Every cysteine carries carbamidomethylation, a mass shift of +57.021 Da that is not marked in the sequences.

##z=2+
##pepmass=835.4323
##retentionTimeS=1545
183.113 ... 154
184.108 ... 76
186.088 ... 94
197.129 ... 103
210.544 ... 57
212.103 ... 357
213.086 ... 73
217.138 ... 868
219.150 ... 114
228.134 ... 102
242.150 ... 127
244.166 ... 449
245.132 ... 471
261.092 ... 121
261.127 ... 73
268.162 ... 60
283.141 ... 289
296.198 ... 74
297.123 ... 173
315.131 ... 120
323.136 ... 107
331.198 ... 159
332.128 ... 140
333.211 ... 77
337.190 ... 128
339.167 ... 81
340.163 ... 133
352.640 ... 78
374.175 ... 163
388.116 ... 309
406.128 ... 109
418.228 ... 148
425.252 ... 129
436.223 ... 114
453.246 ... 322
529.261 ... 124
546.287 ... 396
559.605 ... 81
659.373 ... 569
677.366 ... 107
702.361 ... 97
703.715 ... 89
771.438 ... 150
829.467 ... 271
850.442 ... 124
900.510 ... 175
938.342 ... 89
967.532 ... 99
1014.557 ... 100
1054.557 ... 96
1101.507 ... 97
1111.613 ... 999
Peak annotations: 244.166 (y2 +PK) | 331.198 (y3 +S) | 418.228 (y4 +S) | 546.287 (y5 +Q) | 659.373 (y6 +I) | 900.510 (y9 +AGI) | 1014.557 (y10 +N) | 1111.613 (y11 +P) | 245.132 (b2 +LM) | 374.175 (b3 +E) | 529.261 (y5-NH3) | 217.138 (a2) | 184.108 (int NP-CO) | 186.088 (int AN) | 212.103 (int NP) | 242.150 (int IQ) | 261.092 (int ME) | 283.141 (int ANP) | 315.131 (int EAN) | 332.128 (int MEA) | 340.163 (int PNAG) | 453.246 (int PNAGI)
Ranked matches:
#1 LMEANPNAGIIQSSPK (prob. 99%)
Theoretical neutral mass: 1668.8505 Da; Precursor mass error: -0.3 ppm; Share of listed intensity explained: 65%; Cleavages seen: 10 of 15; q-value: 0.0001; Residues the ladder does not order: L1-M2, A4-N5, A8-I10, P15-K16

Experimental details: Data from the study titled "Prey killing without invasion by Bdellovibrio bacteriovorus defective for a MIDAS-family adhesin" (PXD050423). Conditions of this sample: organism: Escherichia coli prey with Bdellovibrio bacteriovorus predator; strain: B. bacteriovorus HD100 Δbd0875 on E. coli S17-1; material: empty bdelloplasts enriched by Percoll gradient; genotype: predator deletion of bd0875 (MIDAS adhesin). Peptides were generated by digestion with trypsin. Tandem mass spectra were obtained on Q Exactive by means of HCD fragmentation.